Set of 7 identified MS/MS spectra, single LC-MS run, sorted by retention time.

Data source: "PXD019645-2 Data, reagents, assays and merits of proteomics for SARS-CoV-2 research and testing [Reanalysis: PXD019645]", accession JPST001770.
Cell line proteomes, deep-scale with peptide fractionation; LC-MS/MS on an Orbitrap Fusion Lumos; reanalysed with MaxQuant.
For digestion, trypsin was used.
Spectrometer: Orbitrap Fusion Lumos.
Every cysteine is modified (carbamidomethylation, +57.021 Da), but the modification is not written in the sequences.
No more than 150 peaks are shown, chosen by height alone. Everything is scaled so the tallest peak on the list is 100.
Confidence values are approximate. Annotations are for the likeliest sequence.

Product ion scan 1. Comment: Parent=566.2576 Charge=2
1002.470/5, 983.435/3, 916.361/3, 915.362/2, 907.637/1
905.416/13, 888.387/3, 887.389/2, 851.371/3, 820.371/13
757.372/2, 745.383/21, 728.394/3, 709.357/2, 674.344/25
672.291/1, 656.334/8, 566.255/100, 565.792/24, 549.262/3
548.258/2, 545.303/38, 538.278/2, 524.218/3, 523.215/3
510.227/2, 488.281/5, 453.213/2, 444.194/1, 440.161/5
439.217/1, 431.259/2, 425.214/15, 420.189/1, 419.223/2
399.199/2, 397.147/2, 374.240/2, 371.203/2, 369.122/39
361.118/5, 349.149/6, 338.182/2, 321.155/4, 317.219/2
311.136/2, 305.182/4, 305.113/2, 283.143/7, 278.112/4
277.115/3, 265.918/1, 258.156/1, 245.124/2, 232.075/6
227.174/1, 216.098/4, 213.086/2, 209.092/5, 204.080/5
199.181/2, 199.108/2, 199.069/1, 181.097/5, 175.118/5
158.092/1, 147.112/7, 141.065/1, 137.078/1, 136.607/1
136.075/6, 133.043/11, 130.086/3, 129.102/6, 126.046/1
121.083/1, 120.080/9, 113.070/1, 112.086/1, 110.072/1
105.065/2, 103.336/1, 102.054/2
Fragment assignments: a1 (102.054); y1-H2O (129.102); y1-NH3 (130.086); imm(C(cam)) (133.043); y1 (147.112); a2 (199.108); internal-CA-CO (204.080); b2-H2O (209.092); internal-CA (232.075); y3 (317.219); internal-CAE (361.118); b3-H2O (369.122); y4 (374.240); y5 (431.259); b4-H2O (440.161); y10++ (453.213); y6 (488.281); y7 (545.303); prec++ (566.255); y8-H2O (656.334); y8 (674.344); y9 (745.383); y10-NH3 (888.387); y10 (905.416); y11 (1002.470)
Proposed peptide: EPCAEGGGGGLK
Match probability: 99%
Monoisotopic mass: 1130.5026 Da
Cleavages seen: 10 of 11
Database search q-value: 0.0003
Measured neutral mass: 1130.501 Da

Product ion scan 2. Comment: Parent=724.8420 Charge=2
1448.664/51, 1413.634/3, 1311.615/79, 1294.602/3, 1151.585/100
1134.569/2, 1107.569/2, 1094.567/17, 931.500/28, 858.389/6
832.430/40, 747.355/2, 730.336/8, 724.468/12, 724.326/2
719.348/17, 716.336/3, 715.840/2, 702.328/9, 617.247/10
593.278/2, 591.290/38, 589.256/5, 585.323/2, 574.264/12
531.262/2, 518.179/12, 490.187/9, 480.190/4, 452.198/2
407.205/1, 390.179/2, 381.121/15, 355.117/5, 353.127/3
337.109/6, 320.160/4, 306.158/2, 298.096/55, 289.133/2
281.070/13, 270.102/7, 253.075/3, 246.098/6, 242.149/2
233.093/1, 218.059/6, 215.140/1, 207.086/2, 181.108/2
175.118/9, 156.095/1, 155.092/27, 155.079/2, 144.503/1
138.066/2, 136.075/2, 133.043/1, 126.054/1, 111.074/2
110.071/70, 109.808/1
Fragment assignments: imm(H) (110.071); imm(H) M+1 (111.074); imm(C(cam)) (133.043); imm(Y) (136.075); y1 (175.118); internal-CG (218.059); internal-TM (233.093); internal-LQ (242.149); a2 (270.102); y2-NH3 (289.133); b2 (298.096); y2 (306.158); internal-GYV (320.160); b3-H2O (337.109); b3 (355.117); internal-CGY (381.121); y3-NH3 (390.179); y3 (407.205); internal-CGYV (480.190); a4 (490.187); b4 (518.179); y5-NH3 (574.264); a5 (589.256); y5 (591.290); b5 (617.247); y6-NH3 (702.328); prec-H2O++ (715.840); prec-H2O++ M+1 (716.336); y6 (719.348); b6 (730.336); y7 (832.430); b7 (858.389); y8 (931.500); y9 (1094.567); y10 (1151.585); y11 (1311.615); prec (1448.664)
Proposed peptide: HCGYVLQPSTMR
Match probability: 99%
Monoisotopic mass: 1447.6700 Da
Cleavages seen: 10 of 11
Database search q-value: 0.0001
Measured neutral mass: 1447.669 Da

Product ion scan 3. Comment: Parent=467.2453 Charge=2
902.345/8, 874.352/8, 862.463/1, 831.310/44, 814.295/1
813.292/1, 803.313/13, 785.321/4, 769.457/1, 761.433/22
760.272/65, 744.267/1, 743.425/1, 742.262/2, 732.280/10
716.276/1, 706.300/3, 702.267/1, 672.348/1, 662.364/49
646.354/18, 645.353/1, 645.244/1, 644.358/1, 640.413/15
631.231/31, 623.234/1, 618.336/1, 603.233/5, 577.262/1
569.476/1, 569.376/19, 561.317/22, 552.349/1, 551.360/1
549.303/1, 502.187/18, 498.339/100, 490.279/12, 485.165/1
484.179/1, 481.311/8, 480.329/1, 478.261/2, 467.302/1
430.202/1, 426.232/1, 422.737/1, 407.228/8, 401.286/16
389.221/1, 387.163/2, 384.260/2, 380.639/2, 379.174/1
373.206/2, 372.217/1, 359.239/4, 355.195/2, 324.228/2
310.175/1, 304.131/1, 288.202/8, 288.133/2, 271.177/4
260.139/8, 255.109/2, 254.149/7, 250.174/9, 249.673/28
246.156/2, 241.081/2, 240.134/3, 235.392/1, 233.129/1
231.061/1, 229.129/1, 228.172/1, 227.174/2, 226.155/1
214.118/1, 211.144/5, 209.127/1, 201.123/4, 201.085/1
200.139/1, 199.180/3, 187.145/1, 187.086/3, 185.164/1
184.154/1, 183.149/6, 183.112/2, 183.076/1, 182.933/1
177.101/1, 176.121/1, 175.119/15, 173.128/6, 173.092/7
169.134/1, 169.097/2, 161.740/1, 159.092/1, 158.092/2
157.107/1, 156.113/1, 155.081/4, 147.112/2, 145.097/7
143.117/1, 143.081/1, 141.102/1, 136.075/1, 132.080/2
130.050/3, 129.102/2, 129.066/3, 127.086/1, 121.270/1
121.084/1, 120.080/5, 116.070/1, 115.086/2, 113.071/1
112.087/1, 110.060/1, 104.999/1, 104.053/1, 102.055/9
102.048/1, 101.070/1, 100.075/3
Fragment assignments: y1-H2O (129.102); imm(Y) (136.075); y1 (147.112); imm(W) (159.092); a2 (260.139); b2 (288.133); y2 (310.175); y3 (407.228); y4 (478.261); y5 (549.303); y6 (646.354)
Proposed peptide: TWPAAPYK
Match probability: 90%
Monoisotopic mass: 932.4756 Da
Cleavages seen: 6 of 7
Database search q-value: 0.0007
Measured neutral mass: 932.476 Da

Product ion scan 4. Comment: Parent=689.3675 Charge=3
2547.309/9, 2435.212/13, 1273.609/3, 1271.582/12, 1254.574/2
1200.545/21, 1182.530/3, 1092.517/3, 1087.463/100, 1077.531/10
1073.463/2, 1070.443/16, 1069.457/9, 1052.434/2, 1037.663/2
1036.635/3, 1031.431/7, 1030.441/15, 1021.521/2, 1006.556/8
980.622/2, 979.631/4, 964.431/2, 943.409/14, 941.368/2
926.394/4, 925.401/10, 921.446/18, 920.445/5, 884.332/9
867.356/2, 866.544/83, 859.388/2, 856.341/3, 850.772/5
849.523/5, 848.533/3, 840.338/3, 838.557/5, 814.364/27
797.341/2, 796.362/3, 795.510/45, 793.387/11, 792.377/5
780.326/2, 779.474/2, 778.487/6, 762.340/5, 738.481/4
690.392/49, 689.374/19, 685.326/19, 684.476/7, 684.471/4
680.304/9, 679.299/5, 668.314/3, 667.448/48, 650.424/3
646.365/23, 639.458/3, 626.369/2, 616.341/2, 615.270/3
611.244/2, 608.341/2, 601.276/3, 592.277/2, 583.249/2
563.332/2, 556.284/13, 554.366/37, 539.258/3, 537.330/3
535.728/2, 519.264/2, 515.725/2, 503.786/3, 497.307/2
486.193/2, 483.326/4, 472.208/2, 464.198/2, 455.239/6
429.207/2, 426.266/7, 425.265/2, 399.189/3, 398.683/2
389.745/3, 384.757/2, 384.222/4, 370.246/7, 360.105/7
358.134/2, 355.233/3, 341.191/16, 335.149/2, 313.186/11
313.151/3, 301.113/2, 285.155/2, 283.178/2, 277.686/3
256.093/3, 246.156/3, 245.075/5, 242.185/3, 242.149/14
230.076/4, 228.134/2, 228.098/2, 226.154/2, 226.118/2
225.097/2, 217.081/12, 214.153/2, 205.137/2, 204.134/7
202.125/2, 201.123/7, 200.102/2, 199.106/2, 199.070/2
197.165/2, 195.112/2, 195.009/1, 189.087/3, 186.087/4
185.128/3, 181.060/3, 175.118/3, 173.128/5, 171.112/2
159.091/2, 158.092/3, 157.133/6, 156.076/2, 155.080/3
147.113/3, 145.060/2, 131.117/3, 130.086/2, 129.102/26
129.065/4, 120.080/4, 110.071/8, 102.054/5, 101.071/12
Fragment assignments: imm(Q) (101.071); imm(E) (102.054); imm(H) (110.071); y1-H2O (129.102); y1-NH3 (130.086); internal-GS (145.060); y1 (147.113); internal-LA-CO (157.133); internal-LG (171.112); internal-LA (185.128); internal-SE-CO (189.087); internal-SE-H2O (199.070); internal-QA (200.102); y2 (204.134); y2 M+1 (205.137); internal-LQ-CO (214.153); internal-SE (217.081); internal-LQ (242.149); b2 (242.185); b5++ (277.686); internal-QLA (313.186); y3 (341.191); internal-LQL (355.233); b3 (370.246); internal-ALQA (384.222); b7-NH3++ (389.745); y7-H2O++ (398.683); b8-NH3++ (425.265); y4 (455.239); y8++ (472.208); b4 (483.326); y9++ (515.725); y10-NH3++ (535.728); b5-NH3 (537.330); y5-NH3 (539.258); b5 (554.366); y5 (556.284); b6-NH3 (650.424); b6 (667.448); y6 (685.326); b7-NH3 (778.487); y15++ (792.377); b7 (795.510); y7-H2O (796.362); y7-NH3 (797.341); y7 (814.364); b8-H2O (848.533); b8-NH3 (849.523); b8 (866.544); y8-H2O (925.401); y8 (943.409); b9 (979.631); y9 (1030.441); b10 (1036.635); y10-H2O (1069.457); y10-NH3 (1070.443); y10 (1087.463); y11-H2O (1182.530); y11 (1200.545); y12-NH3 (1254.574); y12 (1271.582)
Proposed peptide: KLQLALQALGSEEETNHGK
Match probability: 99%
Monoisotopic mass: 2065.0804 Da
Cleavages seen: 17 of 18
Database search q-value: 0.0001
Measured neutral mass: 2065.081 Da

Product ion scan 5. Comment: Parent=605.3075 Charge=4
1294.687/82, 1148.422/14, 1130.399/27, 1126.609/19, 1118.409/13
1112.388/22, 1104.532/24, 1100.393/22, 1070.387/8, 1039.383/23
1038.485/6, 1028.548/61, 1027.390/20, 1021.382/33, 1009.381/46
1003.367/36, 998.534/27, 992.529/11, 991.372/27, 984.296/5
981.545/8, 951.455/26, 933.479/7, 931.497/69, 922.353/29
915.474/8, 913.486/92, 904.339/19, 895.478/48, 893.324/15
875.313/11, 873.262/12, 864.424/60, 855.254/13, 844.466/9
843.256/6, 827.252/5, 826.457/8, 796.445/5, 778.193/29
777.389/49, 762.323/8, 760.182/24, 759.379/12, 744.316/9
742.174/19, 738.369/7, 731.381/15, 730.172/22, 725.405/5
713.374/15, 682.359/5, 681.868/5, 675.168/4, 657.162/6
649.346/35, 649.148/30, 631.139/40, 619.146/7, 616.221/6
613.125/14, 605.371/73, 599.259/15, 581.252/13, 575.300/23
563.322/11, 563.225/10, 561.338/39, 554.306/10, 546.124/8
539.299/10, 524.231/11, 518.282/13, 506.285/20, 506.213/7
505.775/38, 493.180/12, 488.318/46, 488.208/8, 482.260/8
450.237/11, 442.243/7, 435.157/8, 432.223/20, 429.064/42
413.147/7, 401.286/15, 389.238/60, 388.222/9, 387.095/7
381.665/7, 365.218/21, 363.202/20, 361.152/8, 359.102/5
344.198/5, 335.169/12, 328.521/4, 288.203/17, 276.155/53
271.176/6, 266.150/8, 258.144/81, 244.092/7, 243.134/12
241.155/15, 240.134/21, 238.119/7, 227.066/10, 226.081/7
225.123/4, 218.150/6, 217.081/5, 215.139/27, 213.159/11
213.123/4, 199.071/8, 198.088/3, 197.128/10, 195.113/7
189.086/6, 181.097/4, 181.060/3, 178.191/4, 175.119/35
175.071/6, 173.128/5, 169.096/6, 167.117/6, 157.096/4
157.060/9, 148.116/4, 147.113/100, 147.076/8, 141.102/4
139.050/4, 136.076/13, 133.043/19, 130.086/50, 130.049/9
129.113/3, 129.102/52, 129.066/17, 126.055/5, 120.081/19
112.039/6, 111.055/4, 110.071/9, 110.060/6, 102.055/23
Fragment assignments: a1 (102.055); imm(H) (110.071); imm(R) (129.113); imm(C(cam)) (133.043); y1 (175.119); a2 (215.139); b2-H2O (225.123); b2 (243.134); internal-PPA (266.150); y2-NH3 (271.176); y2 (288.203); internal-CSL (361.152); internal-PPPA (363.202); y3 (401.286); internal-PPPAS (450.237); y4 (488.318); b9-H2O++ (505.775); b10-H2O++ (554.306); b6-H2O (713.374); b6 (731.381); y6-H2O (759.379); y6 (777.389); b7-H2O (826.457); b7 (844.466); y7 (864.424); b8-H2O (913.486); b8 (931.497); y8 (951.455); b9 (1028.548); y9 (1038.485)
Proposed peptide: ELLTHHLSPPPASSSSECSLIR
Match probability: 99%
Monoisotopic mass: 2417.2009 Da
Cleavages seen: 13 of 21
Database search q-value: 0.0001
Measured neutral mass: 2417.201 Da

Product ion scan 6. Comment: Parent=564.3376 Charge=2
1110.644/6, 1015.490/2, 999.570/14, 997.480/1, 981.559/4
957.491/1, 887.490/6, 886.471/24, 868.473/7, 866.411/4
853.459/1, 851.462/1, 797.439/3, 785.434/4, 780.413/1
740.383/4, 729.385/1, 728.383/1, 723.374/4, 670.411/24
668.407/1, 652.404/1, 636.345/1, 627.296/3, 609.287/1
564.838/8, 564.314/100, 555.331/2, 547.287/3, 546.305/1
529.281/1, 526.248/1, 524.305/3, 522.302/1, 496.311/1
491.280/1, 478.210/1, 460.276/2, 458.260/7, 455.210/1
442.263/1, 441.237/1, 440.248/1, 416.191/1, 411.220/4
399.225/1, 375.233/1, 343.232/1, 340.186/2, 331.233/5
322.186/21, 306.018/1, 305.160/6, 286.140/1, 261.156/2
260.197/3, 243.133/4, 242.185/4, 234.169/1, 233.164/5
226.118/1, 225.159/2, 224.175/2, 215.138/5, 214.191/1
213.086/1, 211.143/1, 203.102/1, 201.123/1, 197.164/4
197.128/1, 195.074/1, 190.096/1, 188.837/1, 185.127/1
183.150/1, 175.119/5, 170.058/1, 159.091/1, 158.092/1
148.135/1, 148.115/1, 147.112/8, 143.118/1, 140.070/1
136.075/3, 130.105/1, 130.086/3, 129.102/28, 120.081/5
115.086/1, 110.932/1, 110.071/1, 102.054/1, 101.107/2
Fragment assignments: a1 (101.107); imm(E) (102.054); y1-H2O (129.102); y1-NH3 (130.086); y1-H2O M+1 (130.105); y1 (147.112); y1 M+1 (148.115); internal-PL-CO (183.150); internal-AL (185.127); internal-LT-H2O (197.128); internal-PL (211.143); internal-DP (213.086); a2 (214.191); internal-LT (215.138); b2-H2O (224.175); b2-NH3 (225.159); b2 (242.185); internal-LE (243.133); y2 (260.197); y3 (331.233); internal-PLE (340.186); b3 (343.232); b7++ (399.225); internal-PLEA (411.220); b4-H2O (440.248); b4-NH3 (441.237); y4-H2O (442.263); internal-DPLE (455.210); b4 (458.260); y4 (460.276); b9++ (491.280); internal-PLEAL (524.305); prec-H2O++ (555.331); y6-H2O (652.404); y6 (670.411); b7-NH3 (780.413); y7 (785.434); b7 (797.439); b8 (868.473); b9 (981.559); y9 (999.570)
Proposed peptide: KLTDPLEALK
Match probability: 99%
Monoisotopic mass: 1126.6598 Da
Cleavages seen: 8 of 9
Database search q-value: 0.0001
Measured neutral mass: 1126.661 Da

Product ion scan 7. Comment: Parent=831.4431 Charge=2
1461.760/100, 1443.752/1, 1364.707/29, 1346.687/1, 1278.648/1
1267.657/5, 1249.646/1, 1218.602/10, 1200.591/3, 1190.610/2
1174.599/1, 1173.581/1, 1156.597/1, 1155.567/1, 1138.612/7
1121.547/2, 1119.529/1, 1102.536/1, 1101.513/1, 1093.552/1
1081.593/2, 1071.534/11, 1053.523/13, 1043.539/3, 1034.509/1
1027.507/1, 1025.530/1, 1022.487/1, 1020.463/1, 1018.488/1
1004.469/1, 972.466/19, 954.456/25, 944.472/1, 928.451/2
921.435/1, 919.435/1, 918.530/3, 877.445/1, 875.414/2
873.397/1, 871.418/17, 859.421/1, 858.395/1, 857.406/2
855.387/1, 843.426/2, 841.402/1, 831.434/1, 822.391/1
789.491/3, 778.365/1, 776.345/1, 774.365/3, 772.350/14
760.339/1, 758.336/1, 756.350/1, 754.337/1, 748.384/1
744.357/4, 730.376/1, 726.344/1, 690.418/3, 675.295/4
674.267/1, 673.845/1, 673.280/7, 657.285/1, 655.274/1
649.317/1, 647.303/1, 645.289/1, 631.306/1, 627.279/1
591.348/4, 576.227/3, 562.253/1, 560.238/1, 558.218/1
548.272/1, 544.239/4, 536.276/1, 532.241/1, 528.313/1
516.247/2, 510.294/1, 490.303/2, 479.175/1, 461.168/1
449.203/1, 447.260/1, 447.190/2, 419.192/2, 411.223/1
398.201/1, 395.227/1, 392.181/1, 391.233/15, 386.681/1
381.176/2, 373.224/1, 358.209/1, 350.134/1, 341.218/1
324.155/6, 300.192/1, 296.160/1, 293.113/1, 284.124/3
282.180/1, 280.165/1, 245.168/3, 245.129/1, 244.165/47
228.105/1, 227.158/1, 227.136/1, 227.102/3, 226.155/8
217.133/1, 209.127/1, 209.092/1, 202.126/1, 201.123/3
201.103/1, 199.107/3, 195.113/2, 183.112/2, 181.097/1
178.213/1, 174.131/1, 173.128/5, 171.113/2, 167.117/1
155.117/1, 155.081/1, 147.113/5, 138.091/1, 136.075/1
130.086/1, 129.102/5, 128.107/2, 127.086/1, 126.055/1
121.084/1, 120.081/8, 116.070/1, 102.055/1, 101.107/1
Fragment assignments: imm(K) (101.107); imm(E) (102.055); imm(F) (120.081); imm(F) M+1 (121.084); y1-H2O (129.102); y1-NH3 (130.086); imm(Y) (136.075); y1 (147.113); internal-PP-CO (167.117); internal-TP-CO (171.113); a2 (173.128); a2 M+1 (174.131); internal-TP-H2O (181.097); b2-H2O (183.112); internal-PP (195.113); internal-TP (199.107); b2 (201.123); b2 M+1 (202.126); internal-PE-H2O (209.092); internal-FP-CO (217.133); y2-H2O (226.155); internal-PE (227.102); y2-NH3 (227.136); y2-H2O M+1 (227.158); internal-PE M+1 (228.105); y2 (244.165); internal-FP (245.129); y2 M+1 (245.168); b3-H2O (280.165); internal-VVT-H2O (282.180); internal-PEG (284.124); internal-YE (293.113); internal-TPP (296.160); internal-VVT (300.192); internal-PPE (324.155); internal-EGY (350.134); y3-H2O (373.224); internal-PPEG (381.176); y3 (391.233); internal-YEV (392.181); b4 (395.227); internal-PEGY (447.190); internal-VTVF (447.260); internal-GYEV (449.203); internal-EGYE (479.175); y4 (490.303); internal-PPEGY (544.239); internal-PEGYE (576.227); y5 (591.348); internal-PPEGYE (673.280); y12-H2O++ (673.845); internal-PEGYEV (675.295); y6 (690.418); b7-H2O (726.344); b7 (744.357); y7 (789.491); b8-H2O (855.387); b8 (873.397); y8 (918.530); a9 (944.472); b9-H2O (954.456); b9 (972.466); a10 (1043.539); b10-H2O (1053.523); b10 (1071.534); y9 (1081.593); y10 (1138.612); y11-H2O (1249.646); y11 (1267.657); y12-H2O (1346.687); y12 (1364.707); y13-H2O (1443.752); y13 (1461.760)
Proposed peptide: VTPPEGYEVVTVFPK
Match probability: 99%
Monoisotopic mass: 1660.8712 Da
Cleavages seen: 13 of 14
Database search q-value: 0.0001
Measured neutral mass: 1660.872 Da